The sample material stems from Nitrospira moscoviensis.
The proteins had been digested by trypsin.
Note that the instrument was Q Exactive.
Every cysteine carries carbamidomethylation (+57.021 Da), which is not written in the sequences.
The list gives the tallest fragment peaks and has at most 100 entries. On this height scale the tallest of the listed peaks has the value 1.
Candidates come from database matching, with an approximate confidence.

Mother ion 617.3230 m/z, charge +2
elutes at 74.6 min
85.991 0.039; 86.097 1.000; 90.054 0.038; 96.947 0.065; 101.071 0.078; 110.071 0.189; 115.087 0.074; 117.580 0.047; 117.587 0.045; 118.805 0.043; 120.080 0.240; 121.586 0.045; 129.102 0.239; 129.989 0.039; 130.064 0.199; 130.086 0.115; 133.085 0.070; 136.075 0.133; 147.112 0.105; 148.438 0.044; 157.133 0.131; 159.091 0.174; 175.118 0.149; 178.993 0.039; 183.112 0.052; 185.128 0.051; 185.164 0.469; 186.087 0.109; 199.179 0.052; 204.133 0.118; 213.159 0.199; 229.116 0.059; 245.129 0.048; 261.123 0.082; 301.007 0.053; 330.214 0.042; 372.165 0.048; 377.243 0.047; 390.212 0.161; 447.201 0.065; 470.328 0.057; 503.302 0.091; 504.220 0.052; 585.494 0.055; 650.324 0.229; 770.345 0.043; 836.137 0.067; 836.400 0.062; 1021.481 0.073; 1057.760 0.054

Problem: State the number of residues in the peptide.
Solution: The peptide is 10 residues long.

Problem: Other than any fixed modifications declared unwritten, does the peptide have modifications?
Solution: Nope.

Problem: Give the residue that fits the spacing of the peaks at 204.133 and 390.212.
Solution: A difference of 186.079 is observed; it matches tryptophan (W), residue mass 186.079.

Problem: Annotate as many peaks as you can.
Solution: 86.10 [imm. L/I]; 101.07 [imm. Q]; 129.10 [y1-H2O]; 130.09 [y1-NH3]; 136.08 [imm. Y]; 147.11 [y1]; 159.09 [imm. W]; 185.16 [a2]; 186.09 [int(GQ)]; 204.13 [y2]; 213.16 [b2]; 261.12 [int(PY)]; 372.17 [int(GQW)]; 390.21 [y3]; 447.20 [int(WPY)]; 504.22 [int(PYWG)]; 650.32 [y5]; 836.40 [y6]; 1021.48 [y8]

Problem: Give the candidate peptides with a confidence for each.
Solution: VLGQWPYWGK
Match probability: 99%
Could also be: none in contention

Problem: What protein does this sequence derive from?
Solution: Uncharacterized protein (NITMOv2_0781, A0A0K2G9D2), residues 294 to 303.

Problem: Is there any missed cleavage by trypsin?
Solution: There are none.

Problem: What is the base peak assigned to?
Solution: m/z 86.097 represents imm. L/I, namely the immonium ion of leucine or isoleucine.